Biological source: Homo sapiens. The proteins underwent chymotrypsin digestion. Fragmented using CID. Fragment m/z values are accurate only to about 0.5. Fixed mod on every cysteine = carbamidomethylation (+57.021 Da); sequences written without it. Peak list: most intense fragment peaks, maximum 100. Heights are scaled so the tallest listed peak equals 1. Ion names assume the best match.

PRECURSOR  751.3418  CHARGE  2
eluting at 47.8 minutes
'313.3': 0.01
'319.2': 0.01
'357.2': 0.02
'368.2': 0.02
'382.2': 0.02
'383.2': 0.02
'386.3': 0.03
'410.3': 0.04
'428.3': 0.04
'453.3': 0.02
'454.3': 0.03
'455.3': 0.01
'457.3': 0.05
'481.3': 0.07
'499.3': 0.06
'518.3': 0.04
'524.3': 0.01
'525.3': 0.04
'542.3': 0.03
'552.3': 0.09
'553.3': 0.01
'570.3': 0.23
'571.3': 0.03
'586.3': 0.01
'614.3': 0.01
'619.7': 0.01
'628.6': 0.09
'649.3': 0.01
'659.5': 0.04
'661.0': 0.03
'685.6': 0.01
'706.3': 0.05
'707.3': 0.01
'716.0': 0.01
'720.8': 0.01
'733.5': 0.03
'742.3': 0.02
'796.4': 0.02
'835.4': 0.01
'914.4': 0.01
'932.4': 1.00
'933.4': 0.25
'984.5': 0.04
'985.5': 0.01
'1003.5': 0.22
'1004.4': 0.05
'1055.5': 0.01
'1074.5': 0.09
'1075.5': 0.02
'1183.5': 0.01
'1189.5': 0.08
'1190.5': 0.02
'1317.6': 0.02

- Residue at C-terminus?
  Tyrosine, Y.

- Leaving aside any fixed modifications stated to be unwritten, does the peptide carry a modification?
  No, none to report.

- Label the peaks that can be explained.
  y2 +HY: 319.2
y4 +AQ: 518.3
y6 +GM: 706.3
y8 +PE: 932.4
y9 +A: 1003.5
y10 +A: 1074.5
y11 +D: 1189.5
y13 +GA: 1317.6
y13++: 659.5
b5: 428.3
b6 +A: 499.3
b7 +A: 570.3
b9 +PE: 796.4
b11 +GM: 984.5
b12 +A: 1055.5
b13 +Q: 1183.5
b14++ +H: 661.0
b5-H2O: 410.3
b6-H2O: 481.3
b7-H2O: 552.3
a7: 542.3
precursor-H2O++: 742.3
b7-H2O isotope: 553.3
b7 isotope: 571.3
y6 isotope: 707.3
y8 isotope: 933.4
y9 isotope: 1004.4
y10 isotope: 1075.5
y11 isotope: 1190.5

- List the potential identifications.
  #1 ALGADAAPEGMAQHY 99%

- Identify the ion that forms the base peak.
  Peak at m/z 932.4, assigned y8: the last 8 residues (PEGMAQHY), charge 1+.

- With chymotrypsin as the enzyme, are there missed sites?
  The enzyme failed to cut after L2, giving a count of 1.

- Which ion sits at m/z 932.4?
  The peak at m/z 932.4 comes from y8, that is, the last 8 residues (PEGMAQHY), charge 1+.

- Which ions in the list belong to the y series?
  y2, y4, y6, y8, y9, y10, y11 and y13.